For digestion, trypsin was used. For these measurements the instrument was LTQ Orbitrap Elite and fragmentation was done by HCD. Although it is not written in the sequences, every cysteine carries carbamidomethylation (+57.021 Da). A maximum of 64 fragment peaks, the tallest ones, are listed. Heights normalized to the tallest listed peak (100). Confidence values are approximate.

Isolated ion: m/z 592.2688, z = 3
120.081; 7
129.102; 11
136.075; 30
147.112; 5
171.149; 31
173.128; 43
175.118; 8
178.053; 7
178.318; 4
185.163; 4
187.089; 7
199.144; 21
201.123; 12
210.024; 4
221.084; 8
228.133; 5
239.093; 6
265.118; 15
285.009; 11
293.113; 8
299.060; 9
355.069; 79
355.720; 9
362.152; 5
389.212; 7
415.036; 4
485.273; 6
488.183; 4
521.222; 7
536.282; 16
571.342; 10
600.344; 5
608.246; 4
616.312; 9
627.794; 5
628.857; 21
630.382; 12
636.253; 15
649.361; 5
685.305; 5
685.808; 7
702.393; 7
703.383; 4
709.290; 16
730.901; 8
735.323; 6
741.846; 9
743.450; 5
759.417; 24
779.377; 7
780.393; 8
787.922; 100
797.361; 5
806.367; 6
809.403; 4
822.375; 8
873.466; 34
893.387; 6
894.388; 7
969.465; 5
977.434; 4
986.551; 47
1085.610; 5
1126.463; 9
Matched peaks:
175.118 → y1 +R
389.212 → y3 +VD
536.282 → y4 +F
649.361 → y5 +L
809.403 → y6 +C
627.794 → y10++
685.305 → y11++ +D
741.846 → y12++ +I
806.367 → y13++ +E
293.113 → b2 +YE
521.222 → b4 +ID
797.361 → y13-H2O++
265.118 → a2
120.081 → Imm-F
136.075 → Imm-Y
685.808 → y11++ isotope
ID: YEIDKDSDCLFVDR - 0.99
Modified residues: only the fixed ones | Molecular formula: C76H115N19O28S | Precursor mass error: -1.9 ppm | Measured neutral mass: 1773.785 Da